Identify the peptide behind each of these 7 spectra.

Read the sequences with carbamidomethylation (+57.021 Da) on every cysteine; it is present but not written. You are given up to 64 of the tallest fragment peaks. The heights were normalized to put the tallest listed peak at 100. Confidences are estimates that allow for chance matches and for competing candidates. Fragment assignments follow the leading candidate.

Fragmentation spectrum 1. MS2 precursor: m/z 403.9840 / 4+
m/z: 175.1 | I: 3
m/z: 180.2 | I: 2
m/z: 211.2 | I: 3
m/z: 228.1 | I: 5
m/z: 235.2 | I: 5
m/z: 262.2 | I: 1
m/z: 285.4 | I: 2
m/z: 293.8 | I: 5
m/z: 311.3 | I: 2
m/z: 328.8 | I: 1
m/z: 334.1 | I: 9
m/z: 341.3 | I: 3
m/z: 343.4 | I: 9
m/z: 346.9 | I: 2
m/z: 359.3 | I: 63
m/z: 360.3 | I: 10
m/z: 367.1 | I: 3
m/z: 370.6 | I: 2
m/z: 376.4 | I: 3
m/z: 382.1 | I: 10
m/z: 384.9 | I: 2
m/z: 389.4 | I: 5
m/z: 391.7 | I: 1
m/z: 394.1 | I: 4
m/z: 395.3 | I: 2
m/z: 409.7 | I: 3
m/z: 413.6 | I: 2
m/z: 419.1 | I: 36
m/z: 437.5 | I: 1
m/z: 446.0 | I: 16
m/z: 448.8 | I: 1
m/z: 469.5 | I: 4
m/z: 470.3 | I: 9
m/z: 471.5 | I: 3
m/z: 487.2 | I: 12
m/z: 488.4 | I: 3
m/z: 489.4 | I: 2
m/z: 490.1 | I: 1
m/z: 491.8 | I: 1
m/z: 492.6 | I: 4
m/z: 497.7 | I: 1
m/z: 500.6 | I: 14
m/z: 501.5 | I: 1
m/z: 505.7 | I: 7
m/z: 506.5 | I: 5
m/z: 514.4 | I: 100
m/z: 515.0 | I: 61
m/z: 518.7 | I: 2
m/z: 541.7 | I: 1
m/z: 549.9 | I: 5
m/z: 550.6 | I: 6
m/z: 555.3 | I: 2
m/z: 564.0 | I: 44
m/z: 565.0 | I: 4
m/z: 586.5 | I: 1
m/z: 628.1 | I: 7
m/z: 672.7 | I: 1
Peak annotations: 175.1 y1 +R, 359.3 y3 +PS, 487.2 y4 +Q, 446.0 b7^2, 514.4 b8^2 +H, 343.4 b8^3, 564.0 b9^2 +V, 628.1 b10^2 +Q, 419.1 b10^3, 341.3 y3-H2O, 470.3 y4-NH3, 389.4 b3-H2O, 360.3 y3 iso1, 471.5 y4-NH3 iso1
Top candidate: RIHVRVEHVQPSR (99%)
Modifications: none
Mass error: -0.1 ppm
Explained intensity: 62%
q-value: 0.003
Order not fixed by the main ion series: R1-E7, P11-S12

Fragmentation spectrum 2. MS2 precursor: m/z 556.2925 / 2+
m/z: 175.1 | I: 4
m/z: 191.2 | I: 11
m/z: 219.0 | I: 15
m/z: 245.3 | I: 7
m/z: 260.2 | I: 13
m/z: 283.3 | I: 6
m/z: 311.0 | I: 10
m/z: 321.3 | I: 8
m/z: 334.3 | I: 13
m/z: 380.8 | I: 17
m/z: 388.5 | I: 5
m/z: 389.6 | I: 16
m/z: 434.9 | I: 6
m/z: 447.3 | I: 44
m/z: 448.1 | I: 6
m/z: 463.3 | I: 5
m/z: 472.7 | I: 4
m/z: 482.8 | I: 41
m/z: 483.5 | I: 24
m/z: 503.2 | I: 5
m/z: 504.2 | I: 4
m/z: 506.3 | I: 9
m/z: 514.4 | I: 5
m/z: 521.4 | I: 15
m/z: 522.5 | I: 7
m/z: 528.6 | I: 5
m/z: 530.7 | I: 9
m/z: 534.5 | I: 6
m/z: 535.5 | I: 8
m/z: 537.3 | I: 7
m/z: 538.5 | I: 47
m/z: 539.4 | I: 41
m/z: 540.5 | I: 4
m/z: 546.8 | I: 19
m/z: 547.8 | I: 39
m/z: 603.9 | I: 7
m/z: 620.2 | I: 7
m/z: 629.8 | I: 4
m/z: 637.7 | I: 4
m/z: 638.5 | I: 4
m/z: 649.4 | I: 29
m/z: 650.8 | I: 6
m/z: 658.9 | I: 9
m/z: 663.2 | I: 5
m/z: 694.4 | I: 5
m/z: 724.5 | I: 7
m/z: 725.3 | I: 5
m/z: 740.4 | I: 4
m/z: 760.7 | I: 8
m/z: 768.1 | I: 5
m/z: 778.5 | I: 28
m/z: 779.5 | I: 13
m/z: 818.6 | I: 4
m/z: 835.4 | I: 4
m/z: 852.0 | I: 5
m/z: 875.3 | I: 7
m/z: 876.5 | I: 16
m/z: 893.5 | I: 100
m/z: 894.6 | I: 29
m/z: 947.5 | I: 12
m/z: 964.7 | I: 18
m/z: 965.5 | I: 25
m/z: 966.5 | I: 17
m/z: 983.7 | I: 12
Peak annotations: 260.2 y2 +IK, 388.5 y3 +K, 535.5 y4 +F, 649.4 y5 +N, 778.5 y6 +E, 893.5 y7 +D, 447.3 y7^2, 964.7 y8 +A, 482.8 y8^2, 219.0 b2 +FA, 334.3 b3 +D, 463.3 b4 +E, 724.5 b6 +NF, 965.5 b8 +KI, 876.5 y7-NH3, 835.4 b7-NH3, 191.2 a2, 947.5 b8-H2O or y8-NH3, 779.5 y6 iso1, 894.6 y7 iso1, 966.5 b8 iso1
Top candidate: FADENFKIK (99%)
Modifications: none
Mass error: -0.5 ppm
Explained intensity: 51%
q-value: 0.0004
Order not fixed by the main ion series: none

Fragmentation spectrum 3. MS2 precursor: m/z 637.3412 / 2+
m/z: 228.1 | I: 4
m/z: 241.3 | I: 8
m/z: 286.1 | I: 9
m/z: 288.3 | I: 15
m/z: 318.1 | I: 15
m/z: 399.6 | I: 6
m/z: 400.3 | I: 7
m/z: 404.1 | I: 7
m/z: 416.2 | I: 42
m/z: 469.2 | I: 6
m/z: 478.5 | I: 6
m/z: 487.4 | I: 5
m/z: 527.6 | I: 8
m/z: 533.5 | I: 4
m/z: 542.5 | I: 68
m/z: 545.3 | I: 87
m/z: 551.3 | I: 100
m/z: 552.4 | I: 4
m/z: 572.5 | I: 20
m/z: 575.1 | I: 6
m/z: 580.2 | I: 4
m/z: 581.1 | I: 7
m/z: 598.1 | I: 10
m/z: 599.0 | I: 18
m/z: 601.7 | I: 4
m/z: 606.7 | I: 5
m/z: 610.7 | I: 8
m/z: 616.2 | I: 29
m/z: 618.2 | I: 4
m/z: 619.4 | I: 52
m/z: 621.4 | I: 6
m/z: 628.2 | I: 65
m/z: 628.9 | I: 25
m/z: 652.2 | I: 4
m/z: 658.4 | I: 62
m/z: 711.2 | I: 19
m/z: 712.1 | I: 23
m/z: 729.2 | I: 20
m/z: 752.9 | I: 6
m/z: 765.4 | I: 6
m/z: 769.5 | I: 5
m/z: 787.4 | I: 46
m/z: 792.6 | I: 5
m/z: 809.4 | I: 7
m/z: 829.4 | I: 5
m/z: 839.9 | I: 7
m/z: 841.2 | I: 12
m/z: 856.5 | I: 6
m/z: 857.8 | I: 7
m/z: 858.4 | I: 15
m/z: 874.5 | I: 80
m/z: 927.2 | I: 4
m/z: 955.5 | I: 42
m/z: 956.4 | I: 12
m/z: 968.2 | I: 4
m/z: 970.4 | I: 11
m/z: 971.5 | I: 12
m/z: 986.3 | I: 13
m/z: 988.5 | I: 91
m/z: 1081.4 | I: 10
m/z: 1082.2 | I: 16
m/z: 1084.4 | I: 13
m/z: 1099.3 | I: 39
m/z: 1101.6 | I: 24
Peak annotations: 288.3 y2 +LR, 416.2 y3 +Q, 545.3 y4 +E, 658.4 y5 +I, 787.4 y6 +E, 874.5 y7 +S, 988.5 y8 +N, 1101.6 y9 +L, 551.3 y9^2, 286.1 b3 +TAL, 400.3 b4 +N, 487.4 b5 +S, 616.2 b6 +E, 729.2 b7 +I, 858.4 b8 +E, 986.3 b9 +Q, 769.5 y6-H2O, 856.5 y7-H2O, 970.4 y8-H2O, 971.5 y8-NH3, 469.2 b5-H2O, 598.1 b6-H2O, 711.2 b7-H2O, 628.2 prec-H2O^2
Top candidate: TALNSEIEQLR (99%)
Modifications: none
Mass error: +0.4 ppm
Explained intensity: 60%
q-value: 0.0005
Order not fixed by the main ion series: T1-A2, L10-R11

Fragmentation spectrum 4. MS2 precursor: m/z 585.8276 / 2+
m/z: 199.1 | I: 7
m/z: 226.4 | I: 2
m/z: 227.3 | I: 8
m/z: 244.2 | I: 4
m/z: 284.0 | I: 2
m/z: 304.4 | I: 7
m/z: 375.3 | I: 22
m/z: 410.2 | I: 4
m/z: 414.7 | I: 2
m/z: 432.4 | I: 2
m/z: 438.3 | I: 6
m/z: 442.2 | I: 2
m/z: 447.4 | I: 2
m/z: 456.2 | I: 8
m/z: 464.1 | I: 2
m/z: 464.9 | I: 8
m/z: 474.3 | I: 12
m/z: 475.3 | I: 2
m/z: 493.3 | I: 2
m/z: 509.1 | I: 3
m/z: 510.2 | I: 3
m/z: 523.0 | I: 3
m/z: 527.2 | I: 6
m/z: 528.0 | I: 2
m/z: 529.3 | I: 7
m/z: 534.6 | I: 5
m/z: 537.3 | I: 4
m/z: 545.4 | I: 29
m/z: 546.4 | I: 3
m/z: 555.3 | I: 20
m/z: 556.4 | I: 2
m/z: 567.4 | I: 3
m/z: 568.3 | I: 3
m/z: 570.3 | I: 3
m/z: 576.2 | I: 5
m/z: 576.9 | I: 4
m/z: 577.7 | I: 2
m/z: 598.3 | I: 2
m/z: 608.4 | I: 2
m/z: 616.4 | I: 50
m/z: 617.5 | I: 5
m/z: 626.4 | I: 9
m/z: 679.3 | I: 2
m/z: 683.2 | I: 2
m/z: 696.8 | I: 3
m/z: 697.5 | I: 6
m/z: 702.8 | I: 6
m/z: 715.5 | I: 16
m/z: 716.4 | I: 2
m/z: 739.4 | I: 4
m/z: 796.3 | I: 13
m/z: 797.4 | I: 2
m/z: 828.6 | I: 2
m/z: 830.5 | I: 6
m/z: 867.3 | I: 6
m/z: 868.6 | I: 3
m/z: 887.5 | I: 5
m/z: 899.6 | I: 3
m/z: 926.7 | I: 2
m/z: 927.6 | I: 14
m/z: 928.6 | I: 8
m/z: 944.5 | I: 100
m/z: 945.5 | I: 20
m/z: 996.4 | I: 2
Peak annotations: 375.3 y3 +AER, 474.3 y4 +V, 545.4 y5 +A, 616.4 y6 +A, 715.5 y7 +V, 830.5 y8 +D, 887.5 y9 +G, 944.5 y10 +G, 227.3 b2 +LL, 456.2 b5 +GGD, 555.3 b6 +V, 626.4 b7 +A, 796.3 b9 +AV, 927.6 y10-NH3, 438.3 b5-H2O, 537.3 b6-H2O, 608.4 b7-H2O, 576.9 prec-H2O^2, 475.3 y4 iso1, 546.4 y5 iso1, 556.4 b6 iso1, 617.5 y6 iso1, 716.4 y7 iso1, 797.4 b9 iso1, 928.6 y10-NH3 iso1, 945.5 y10 iso1
Top candidate: LLGGDVAAVAER (99%)
Modifications: none
Mass error: +0.2 ppm
Explained intensity: 73%
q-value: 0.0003
Order not fixed by the main ion series: A10-R12

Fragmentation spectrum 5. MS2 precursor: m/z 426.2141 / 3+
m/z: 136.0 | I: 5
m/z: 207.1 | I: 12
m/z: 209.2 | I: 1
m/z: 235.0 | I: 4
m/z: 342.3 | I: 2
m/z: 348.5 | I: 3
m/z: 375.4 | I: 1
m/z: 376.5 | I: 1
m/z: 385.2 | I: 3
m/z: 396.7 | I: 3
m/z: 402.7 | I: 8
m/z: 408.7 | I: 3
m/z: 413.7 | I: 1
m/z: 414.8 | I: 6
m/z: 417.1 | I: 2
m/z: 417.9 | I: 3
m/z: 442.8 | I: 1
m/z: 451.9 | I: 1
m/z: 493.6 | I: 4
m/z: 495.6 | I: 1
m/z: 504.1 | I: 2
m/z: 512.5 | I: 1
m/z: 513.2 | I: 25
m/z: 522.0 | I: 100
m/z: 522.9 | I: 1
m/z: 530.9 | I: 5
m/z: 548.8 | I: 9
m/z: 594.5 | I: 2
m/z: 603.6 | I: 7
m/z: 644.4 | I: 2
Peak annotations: 385.2 y6^2, 493.6 y8^2 +TD, 522.0 y9^2 +G, 348.5 y9^3, 603.6 y10^2 +Y, 513.2 y9-H2O^2, 594.5 y10-H2O^2, 207.1 a2
Top candidate: AYGTDKEHSLR (99%)
Modifications: none
Mass error: -0.2 ppm
Explained intensity: 71%
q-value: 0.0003
Order not fixed by the main ion series: T4-D5, K6-R11

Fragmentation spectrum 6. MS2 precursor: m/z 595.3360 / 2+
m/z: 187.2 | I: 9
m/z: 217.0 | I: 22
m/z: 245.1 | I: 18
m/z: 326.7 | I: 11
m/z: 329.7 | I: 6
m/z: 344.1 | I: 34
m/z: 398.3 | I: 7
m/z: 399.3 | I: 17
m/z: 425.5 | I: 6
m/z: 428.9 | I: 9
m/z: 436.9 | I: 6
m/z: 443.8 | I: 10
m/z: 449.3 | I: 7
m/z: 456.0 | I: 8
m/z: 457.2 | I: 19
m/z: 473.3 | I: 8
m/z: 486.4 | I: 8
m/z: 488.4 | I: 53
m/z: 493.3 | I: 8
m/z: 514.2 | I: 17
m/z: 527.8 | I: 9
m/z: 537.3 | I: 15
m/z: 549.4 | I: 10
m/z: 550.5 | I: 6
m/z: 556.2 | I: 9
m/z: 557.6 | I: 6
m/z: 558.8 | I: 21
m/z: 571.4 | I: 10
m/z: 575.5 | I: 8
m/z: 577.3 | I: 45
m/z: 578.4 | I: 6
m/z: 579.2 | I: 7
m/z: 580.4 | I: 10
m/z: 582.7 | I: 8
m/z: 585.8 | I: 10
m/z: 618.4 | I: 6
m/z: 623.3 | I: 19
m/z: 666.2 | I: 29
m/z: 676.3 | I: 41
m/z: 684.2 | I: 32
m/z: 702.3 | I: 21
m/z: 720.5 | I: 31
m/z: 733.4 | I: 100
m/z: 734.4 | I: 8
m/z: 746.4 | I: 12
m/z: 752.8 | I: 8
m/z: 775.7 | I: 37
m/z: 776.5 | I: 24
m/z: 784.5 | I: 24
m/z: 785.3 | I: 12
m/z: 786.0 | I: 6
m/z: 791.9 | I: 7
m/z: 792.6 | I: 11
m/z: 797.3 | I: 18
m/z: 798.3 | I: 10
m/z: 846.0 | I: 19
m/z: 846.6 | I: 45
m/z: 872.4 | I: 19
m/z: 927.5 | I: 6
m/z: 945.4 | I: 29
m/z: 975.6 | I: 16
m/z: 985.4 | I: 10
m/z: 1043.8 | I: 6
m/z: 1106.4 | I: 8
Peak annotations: 488.4 y4, 676.3 y6 +ST, 733.4 y7 +G, 846.6 y8 +I, 945.4 y9 +V, 473.3 y9^2, 245.1 b2 +ML, 344.1 b3 +V, 457.2 b4 +I, 514.2 b5 +G, 702.3 b7 +ST, 571.4 y5-H2O, 329.7 y6-H2O^2, 927.5 y9-H2O, 684.2 b7-H2O, 217.0 a2, 486.4 a5, 734.4 y7 iso1
Top candidate: MLVIGSTPPFK (99%)
Modifications: none
Mass error: -0.2 ppm
Explained intensity: 44%
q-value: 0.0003
Order not fixed by the main ion series: M1-L2, S6-T7, P8-K11

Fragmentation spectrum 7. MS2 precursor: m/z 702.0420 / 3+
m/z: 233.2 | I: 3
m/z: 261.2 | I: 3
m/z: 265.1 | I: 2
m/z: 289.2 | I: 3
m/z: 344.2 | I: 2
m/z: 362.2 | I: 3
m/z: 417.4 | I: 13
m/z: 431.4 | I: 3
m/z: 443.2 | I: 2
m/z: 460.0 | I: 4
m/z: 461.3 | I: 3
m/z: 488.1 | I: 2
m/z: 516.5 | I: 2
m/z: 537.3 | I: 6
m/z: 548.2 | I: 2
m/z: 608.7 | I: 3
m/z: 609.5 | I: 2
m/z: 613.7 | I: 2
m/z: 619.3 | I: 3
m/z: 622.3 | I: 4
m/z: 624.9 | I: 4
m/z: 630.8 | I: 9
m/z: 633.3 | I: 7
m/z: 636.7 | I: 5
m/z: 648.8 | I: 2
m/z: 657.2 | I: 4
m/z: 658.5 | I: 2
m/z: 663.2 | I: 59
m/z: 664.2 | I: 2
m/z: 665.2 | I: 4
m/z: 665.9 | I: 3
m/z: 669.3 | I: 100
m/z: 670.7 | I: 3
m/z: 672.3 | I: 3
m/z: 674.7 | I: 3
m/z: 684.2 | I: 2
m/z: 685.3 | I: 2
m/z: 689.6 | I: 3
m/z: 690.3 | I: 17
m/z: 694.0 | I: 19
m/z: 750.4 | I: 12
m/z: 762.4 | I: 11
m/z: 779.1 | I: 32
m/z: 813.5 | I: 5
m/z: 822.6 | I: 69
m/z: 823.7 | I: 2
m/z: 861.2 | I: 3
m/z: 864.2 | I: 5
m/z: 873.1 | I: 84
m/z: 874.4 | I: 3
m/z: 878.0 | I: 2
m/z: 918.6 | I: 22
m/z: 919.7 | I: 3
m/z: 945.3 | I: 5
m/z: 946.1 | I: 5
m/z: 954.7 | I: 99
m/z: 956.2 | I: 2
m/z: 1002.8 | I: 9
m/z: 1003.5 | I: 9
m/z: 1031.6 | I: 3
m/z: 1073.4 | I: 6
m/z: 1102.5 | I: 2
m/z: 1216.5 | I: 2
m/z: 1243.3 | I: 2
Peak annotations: 289.2 y3 +GGR, 417.4 y4 +K, 633.3 y6 +TD, 762.4 y7 +E, 431.4 y8^2 +V, 918.6 y9 +G, 460.0 y9^2, 1031.6 y10 +L, 694.0 y14^2, 750.4 y15^2 +L, 779.1 y16^2 +G, 822.6 y17^2 +S, 873.1 y18^2 +T, 954.7 y19^2 +Y, 1003.5 y20^2 +P, 669.3 y20^3, 461.3 b4, 548.2 b5 +S, 630.8 y19-H2O^3, 663.2 b14-H2O^2 or y20-H2O^3, 919.7 y9 iso1
Top candidate: VPYTSGLGLNALGVETDKGGR (99%)
Modifications: none
Mass error: +3.9 ppm
Explained intensity: 79%
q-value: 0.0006
Protein match: Dihydrolipoyl dehydrogenase (OsJ_17207, B9FML1)
Protein's organism: Oryza sativa
Order not fixed by the main ion series: G8-A11, T16-D17, G19-R21

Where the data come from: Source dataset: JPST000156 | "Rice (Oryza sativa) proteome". Organism: Oryza sativa. Shotgun proteogenomics of undifferentiated cultured rice cells to build a proteome database that maps peptides to the rice genome and finds novel gene features. Tryptic digests were analysed unfractionated or after strong cation exchange or isoelectric focusing fractionation. Peptides were produced with trypsin as the protease. What were the spectra measured on? LTQ Orbitrap. Fragment masses are of low resolution, good to about 0.5 m/z.